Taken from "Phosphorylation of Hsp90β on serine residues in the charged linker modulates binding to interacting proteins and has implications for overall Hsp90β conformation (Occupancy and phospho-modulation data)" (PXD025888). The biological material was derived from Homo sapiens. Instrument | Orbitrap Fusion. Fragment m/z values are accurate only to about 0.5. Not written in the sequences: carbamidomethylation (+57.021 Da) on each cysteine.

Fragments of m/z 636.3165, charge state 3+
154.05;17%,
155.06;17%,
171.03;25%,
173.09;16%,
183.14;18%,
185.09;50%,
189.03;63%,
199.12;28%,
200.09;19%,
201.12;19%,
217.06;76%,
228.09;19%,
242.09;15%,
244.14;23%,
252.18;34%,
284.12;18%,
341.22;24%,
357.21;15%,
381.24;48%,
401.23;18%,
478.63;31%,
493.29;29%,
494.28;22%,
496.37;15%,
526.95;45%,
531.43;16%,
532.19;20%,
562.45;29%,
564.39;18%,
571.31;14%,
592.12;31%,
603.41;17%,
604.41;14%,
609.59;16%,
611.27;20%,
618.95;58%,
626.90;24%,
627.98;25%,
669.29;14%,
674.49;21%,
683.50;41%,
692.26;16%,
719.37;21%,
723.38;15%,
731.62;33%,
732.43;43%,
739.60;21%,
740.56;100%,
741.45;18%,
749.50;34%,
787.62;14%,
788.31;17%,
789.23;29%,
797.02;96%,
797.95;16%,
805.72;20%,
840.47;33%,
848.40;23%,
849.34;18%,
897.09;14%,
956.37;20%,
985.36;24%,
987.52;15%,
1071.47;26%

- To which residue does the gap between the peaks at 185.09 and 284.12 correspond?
  The peaks are 99.03 apart, matching valine (V) with residue mass 99.07.

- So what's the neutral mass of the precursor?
  Neutral mass = 3 × (m/z − 1.00728) = 1905.928 Da.

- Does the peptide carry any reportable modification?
  Yes. Reportable: a heavy SILAC label on K7, a heavy SILAC label on R11, phosphorylation on S12 and a heavy SILAC label on R15.

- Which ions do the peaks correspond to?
  185.09,y1
189.03,a2
199.12,b2-H2O
217.06,b2
284.12,y2
381.24,y3
478.63,y7++
526.95,y12+++
562.45,y9-H3PO4++
611.27,y9++
618.95,y10-H3PO4++
669.29,b6-NH3
683.50,y11-H3PO4++
732.43,y11++
740.56,y12-H3PO4++
789.23,y12++
797.02,y13-H3PO4++
956.37,y7
987.52,y8-H3PO4

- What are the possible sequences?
  #1 SELNEIK[+8.0142]ENQR[+10.0083]S[+79.9663]PVR[+10.0083]: 0.99

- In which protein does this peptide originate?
  Peptidyl-prolyl cis-trans isomerase G (PPIG, Q13427), residues 386 to 400.

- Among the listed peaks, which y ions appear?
  y1, y2, y3, y7, y9, y11 and y12.

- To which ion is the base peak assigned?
  That's y12-H3PO4++ at m/z 740.56, in other words the last 12 residues (NEIKENQRSPVR), charge 2+ after loss of phosphoric acid.

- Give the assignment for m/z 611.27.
  m/z 611.27 is labelled y9++, which refers to the last 9 residues (KENQRSPVR), charge 2+.